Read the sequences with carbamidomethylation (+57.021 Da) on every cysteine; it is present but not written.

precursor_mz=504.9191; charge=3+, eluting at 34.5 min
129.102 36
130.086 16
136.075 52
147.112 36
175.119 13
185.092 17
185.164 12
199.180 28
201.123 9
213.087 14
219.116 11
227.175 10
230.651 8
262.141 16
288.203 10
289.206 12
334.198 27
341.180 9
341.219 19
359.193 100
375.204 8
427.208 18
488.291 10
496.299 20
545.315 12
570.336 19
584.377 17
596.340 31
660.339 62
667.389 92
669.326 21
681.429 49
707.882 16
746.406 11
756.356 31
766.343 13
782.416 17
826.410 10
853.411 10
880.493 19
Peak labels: 147.112 [y1 +K], 262.141 [y2 +D], 359.193 [y3 +P], 669.326 [y5 +YF], 756.356 [y6 +S], 853.411 [y7 +P], 427.208 [y7(2+)], 375.204 [b3 +KM(ox)V], 488.291 [b4 +I], 545.315 [b5 +G], 660.339 [b6 +D], 129.102 [y1-H2O], 130.086 [y1-NH3], 341.180 [y3-H2O], 596.340 [b6-CH4SO], 826.410 [b8-H2O], 185.092 [internal PS], 213.087 [internal DP], 136.075 [Imm-Y]
Plausible peptides:
- KM(ox)VIGDPSYFPDK | 0.99
Modified residues: oxidation on M2
Formula: C69H105N15O21S
Theoretical neutral mass: 1511.7330 Da
Precursor error: +1.6 ppm
Intensity explained: 54%
Cleavage: one end was not made by the enzyme
Order taken from the database: K1-V3, Y9-F10

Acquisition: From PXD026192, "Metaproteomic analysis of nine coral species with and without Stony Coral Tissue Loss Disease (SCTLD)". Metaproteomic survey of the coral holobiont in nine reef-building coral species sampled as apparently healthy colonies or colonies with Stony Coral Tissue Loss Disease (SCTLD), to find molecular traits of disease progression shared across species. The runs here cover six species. The sample: organism: Meandrina meandrites; material: coral nubbin (tissue with skeleton). Proteins were cut into peptides with trypsin. Mass spectrometer: Orbitrap Fusion Lumos.